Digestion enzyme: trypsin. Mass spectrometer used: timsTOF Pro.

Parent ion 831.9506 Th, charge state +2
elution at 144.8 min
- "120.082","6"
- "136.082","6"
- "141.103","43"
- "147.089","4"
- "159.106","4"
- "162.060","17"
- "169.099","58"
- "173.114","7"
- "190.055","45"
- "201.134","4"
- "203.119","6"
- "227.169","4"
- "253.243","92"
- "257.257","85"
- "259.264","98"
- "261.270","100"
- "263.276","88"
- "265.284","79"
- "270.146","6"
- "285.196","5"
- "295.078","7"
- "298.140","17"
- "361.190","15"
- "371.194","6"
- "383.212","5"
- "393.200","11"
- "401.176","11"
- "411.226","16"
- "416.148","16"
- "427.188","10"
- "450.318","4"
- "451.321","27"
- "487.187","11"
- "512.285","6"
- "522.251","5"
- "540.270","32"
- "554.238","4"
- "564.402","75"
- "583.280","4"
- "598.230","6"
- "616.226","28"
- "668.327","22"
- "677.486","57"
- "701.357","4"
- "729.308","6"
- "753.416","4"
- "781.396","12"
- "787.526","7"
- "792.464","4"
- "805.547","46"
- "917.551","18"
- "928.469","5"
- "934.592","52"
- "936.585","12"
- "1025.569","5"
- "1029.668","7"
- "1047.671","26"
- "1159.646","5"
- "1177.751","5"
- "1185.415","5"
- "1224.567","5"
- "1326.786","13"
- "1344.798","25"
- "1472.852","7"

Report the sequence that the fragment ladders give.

The neutral mass calculated from the precursor m/z 831.9506 and charge 2+ is 1661.887 Da.

With water plus a proton (19.018) as the starting point, the y ladder from the C-terminus reads:
y1 451.321: +432.303 = K(+304.21)
y2 564.402: +113.081 = L/I
y3 677.486: +113.084 = L/I
y4 805.547: +128.061 = Q
y5 934.592: +129.045 = E
y6 1047.671: +113.079 = L/I
y? 1344.798: +297.127 = a stretch of undetermined residues
Interval from the last y ion to the full peptide (MH+): 318.10 = a stretch of undetermined residues

b ladder from the N-terminus, baseline proton = 1.007:
b1 190.055: +189.048 = M(+15.99) with the terminal +42.01
b3 416.148: +226.093 = possibly E + P
b4 487.187: +71.039 = A
b5 616.226: +129.039 = E
b6 729.308: +113.082 = L/I

Given the precursor mass, the b ion at 190.055 and the y ion at 1344.798 break bonds that are 129.05 apart: E
Given the precursor mass, the b ion at 416.148 and the y ion at 1344.798 break bonds that are 97.04 apart: P

The matching peptide is [Acetyl]-M[Oxidation]EPAELEQILK[TMTpro]; 1661.887 Da is its calculated mass. The steps do not tell L from I, so the letters chosen there are not shown by the ladders.

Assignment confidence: high, 99%
Peak labels: y2 at 564.402 | y3 at 677.486 | y5 at 934.592 | y4 at 805.547 | b1 at 190.055 | b5 at 616.226 | y1 at 451.321 | y6 at 1047.671 | y9 at 1344.798 | PAELEQ internal at 668.327 | y5-NH3 at 917.551 | a1 at 162.060 | EPA internal at 298.140 | b3 at 416.148 | PAEL internal at 411.226 | y9-H2O at 1326.786 | b4 at 487.187 | y6-H2O at 1029.668 | b6 at 729.308 | LEQ internal at 371.194